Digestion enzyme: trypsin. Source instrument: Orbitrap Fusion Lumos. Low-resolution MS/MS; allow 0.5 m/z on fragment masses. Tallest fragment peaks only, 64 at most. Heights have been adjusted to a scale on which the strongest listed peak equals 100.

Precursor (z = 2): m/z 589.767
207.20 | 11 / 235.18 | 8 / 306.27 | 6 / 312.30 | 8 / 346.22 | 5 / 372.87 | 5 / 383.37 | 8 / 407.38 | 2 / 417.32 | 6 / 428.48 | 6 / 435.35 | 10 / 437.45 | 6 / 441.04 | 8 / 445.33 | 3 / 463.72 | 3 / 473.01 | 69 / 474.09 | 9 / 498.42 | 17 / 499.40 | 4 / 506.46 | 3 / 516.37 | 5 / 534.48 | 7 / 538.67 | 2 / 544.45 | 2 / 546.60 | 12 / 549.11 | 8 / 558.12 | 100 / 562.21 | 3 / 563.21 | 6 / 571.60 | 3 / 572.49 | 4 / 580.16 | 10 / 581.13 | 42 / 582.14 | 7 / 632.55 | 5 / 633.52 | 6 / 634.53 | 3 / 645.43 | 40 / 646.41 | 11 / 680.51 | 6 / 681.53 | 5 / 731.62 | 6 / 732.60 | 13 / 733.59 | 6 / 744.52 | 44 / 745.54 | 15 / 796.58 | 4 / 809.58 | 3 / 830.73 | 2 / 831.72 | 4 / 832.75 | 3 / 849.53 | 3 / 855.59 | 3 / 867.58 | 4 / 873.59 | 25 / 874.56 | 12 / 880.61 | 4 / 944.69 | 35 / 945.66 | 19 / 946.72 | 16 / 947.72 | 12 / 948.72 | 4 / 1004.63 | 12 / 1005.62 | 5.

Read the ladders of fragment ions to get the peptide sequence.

Neutral mass 1177.519 Da (precursor m/z 589.767, 2+).

Series: y; read from: C-terminus; start: water plus a proton (19.018):
y2 312.30: +293.28 = a gap that may be H + R (this step gives no order)
y3 383.37: +71.07 = A
y4 498.42: +115.05 = D
y5 645.43: +147.01 = a gap consistent with F, or M(+15.99)
y6 744.52: +99.09 = V
y7 873.59: +129.07 = E
y8 944.69: +71.10 = A
Between the last y ion and the whole peptide (MH+): 233.84 = an unresolved gap

b series, reading in from the N-terminus, initial value a proton (1.007):
b 235.18: +234.17 = an unresolved gap
b 306.27: +71.09 = A
b 435.35: +129.08 = E
b 534.48: +99.13 = V
b 796.58: +262.10 = a gap that may be D + F, or D + M(+15.99), or M + M, or V + Y (this step gives no order)
b 867.58: +71.00 = A
b 1004.63: +137.05 = H
Delta (MH+ - H2O - last b): 155.89 = R

Together the steps give {234.17}AEV{147.01}DAHR, with each open stretch written as its mass.

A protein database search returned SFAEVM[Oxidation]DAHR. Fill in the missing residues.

SF weighs 234.100, for the gap of 234.17.
M[Oxidation] weighs 147.035, for the gap of 147.01.
Its calculated mass is 1177.519 Da, and the precursor gives 1177.519.

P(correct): 99%
Fragment matches: y2 = 312.30 | y3 = 383.37 | y4 = 498.42 | y5 = 645.43 | y6 = 744.52 | y6²⁺ = 372.87 | y7 = 873.59 | y7²⁺ = 437.45 | y8 = 944.69 | y8²⁺ = 473.01 | y9²⁺ = 546.60 | b2 = 235.18 | b3 = 306.27 | b4 = 435.35 | b5 = 534.48 | b7 = 796.58 | b8 = 867.58 | b9 = 1004.63 | y7-H2O = 855.59 | b4-H2O = 417.32 | b5-H2O = 516.37 | b8-H2O = 849.53 | a2 = 207.20 | a4 = 407.38 | a5 = 506.46 | p-H2O²⁺ = 581.13 | y4 M+1 = 499.40 | y5 M+1 = 646.41 | y6 M+1 = 745.54 | y7 M+1 = 874.56 | y8 M+1 = 945.66 | b9 M+1 = 1005.62